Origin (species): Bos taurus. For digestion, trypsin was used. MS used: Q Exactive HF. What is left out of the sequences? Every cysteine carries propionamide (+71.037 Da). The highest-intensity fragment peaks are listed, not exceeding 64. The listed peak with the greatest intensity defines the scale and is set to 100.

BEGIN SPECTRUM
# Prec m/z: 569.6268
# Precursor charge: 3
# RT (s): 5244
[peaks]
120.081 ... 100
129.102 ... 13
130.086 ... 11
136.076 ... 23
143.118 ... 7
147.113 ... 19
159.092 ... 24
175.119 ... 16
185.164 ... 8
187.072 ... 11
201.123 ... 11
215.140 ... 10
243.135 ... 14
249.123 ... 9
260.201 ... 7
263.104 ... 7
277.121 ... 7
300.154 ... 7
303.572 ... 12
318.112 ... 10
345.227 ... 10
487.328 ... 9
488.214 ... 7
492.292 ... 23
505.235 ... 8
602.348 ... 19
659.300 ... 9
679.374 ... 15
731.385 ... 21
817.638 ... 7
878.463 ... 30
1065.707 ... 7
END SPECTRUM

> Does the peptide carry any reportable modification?
No.

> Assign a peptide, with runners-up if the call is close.
ADMVIEAVFEDLNLK
ID confidence: 99%

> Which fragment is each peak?
F immonium (120.08), y1-H2O (129.10), y1-NH3 (130.09), y1 (147.11), b2 (187.07), internal IE-CO (215.14), internal IE (243.14), internal FE-CO (249.12), y2 (260.20), internal FE (277.12), internal EAV (300.15), b3 (318.11), y4 (487.33), y5 (602.35), b6 (659.30), y6 (731.39), y7 (878.46)

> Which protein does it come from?
Trifunctional enzyme subunit alpha, mitochondrial (O62828), residues 451 to 465 (other genes whose proteins hold it: 2).

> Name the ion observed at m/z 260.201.
The ion at m/z 260.201 is y2, corresponding to the last 2 residues (LK), charge 1+.